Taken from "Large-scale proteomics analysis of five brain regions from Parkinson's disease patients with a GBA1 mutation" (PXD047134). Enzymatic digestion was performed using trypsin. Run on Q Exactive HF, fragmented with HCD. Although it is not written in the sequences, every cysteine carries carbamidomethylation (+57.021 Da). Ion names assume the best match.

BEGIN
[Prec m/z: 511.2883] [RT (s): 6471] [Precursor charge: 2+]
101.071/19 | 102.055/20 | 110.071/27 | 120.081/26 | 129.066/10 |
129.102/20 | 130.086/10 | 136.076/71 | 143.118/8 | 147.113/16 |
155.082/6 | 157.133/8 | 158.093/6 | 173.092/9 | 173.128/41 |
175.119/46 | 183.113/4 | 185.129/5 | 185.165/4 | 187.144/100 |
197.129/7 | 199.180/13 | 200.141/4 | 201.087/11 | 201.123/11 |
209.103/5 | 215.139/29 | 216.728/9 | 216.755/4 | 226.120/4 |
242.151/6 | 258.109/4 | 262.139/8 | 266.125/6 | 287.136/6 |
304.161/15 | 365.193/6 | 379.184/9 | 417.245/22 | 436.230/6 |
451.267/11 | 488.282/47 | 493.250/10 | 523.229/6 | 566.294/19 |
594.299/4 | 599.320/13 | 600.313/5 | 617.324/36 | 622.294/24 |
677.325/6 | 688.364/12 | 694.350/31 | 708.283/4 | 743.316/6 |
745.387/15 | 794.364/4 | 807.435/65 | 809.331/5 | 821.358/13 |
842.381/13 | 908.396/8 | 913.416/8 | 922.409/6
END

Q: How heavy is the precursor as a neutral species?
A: A neutral mass of 1020.562 Da follows from (m/z − 1.00728) × 2.

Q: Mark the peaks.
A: 175.119 is y_1 +R, 451.267 is y_3 +YI, 566.294 is y_4 +D, 694.350 is y_5 +Q, 807.435 is y_6 +I, 215.139 is b_2 +TI, 158.093 is y_1-17, 677.325 is y_5-17, 197.129 is b_2-18, 187.144 is a_2, 101.071 is imm(Q), 136.076 is imm(Y)

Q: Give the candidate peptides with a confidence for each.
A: TIIQDYIR (99%)

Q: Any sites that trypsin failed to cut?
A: No missed cleavages.

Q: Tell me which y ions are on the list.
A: y1, y3, y4, y5 and y6.

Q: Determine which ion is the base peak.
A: Ion a_2 is the peak at m/z 187.144: the first 2 residues (TI), charge 1+, minus CO.